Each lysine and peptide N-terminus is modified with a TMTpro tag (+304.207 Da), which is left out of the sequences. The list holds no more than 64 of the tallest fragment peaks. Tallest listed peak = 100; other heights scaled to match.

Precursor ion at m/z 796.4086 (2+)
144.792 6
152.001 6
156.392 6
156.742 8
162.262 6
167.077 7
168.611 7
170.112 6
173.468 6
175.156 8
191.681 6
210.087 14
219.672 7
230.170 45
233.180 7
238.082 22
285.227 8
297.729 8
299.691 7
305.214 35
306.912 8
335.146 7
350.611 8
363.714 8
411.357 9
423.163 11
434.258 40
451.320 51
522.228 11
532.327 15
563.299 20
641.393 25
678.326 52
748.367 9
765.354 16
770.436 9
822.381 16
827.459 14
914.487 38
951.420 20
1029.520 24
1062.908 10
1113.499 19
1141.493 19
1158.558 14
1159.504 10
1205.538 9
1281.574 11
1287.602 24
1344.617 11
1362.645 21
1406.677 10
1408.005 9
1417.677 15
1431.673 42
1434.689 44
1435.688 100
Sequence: EEDSGEW(+3.99)K - probable, 90%
Modified residues: oxidation to kynurenine on W7
Source protein: Myomesin 2 (Myom2, Q14BI5)
Protein positions: 853-860
Taxon: Mus musculus
Order not fixed by the main ion series: none
Ion assignments:
ion	m/z
y1	451.320
y2	641.393
y3	770.436
y4	827.459
y5	914.487
y6	1029.520
y7	1158.558
b1	434.258
b2	563.299
b3	678.326
b4	765.354
b5	822.381
b6	951.420
b7	1141.493
a7	1113.499
cleaved tag	305.214

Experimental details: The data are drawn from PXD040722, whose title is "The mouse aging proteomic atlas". Source organism: Mus musculus. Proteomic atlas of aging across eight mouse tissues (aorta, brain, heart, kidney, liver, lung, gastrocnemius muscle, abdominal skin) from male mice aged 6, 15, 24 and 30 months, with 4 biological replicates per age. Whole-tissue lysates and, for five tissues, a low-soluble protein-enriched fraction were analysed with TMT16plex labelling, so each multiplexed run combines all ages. The sample: strain: C57BL/6J; genotype: wild type; mixed in run: ages 6, 15, 24 and 30 months. Protease: trypsin. Data were collected on Orbitrap Fusion Lumos.